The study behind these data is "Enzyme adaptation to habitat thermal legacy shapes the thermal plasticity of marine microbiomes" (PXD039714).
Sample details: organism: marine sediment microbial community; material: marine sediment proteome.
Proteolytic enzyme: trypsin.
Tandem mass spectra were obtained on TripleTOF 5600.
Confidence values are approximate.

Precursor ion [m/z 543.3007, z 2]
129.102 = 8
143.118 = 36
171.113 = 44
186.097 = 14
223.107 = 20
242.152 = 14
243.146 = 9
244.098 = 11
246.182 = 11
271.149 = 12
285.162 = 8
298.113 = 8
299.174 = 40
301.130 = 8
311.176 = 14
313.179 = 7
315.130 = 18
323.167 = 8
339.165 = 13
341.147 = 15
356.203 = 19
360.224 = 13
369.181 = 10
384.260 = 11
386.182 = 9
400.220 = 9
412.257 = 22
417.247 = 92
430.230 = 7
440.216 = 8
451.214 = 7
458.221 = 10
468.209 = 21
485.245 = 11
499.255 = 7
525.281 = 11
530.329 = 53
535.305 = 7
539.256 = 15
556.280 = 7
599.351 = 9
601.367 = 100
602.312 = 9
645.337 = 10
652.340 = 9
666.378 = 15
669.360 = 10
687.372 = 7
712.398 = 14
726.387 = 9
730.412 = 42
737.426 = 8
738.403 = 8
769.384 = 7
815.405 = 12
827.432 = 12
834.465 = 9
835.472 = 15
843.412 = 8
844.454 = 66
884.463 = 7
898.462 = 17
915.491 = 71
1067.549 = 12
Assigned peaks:
246.182  y2+ +VK
360.224  y3+ +N
417.247  y4+ +G
530.329  y5+ +I
601.367  y6+ +A
730.412  y7+ +E
844.454  y8+ +N
915.491  y9+ +A
171.113  b2+ +GL
242.152  b3+ +A
485.245  b5+ +NE
556.280  b6+ +A
669.360  b7+ +I
726.387  b8+ +G
129.102  y1-H2O+
400.220  y4-NH3+
712.398  y7-H2O+
827.432  y8-NH3+
898.462  y9-NH3+
339.165  b4-NH3+
468.209  b5-NH3+
539.256  b6-NH3+
652.340  b7-NH3+
143.118  a2+
299.174  int(LAN)
315.130  int(ANE)
Proposed sequence: GLANEAIGNVK
Confidence: 99%
Mods: none
Elemental formula: C46H80N14O16
Calculated monoisotopic mass: 1084.5877 Da
Precursor mass error: -0.8 ppm
Share of listed intensity explained: 65%
Bond coverage: 8 of 10
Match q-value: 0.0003
Order taken from the database: G1-L2, V10-K11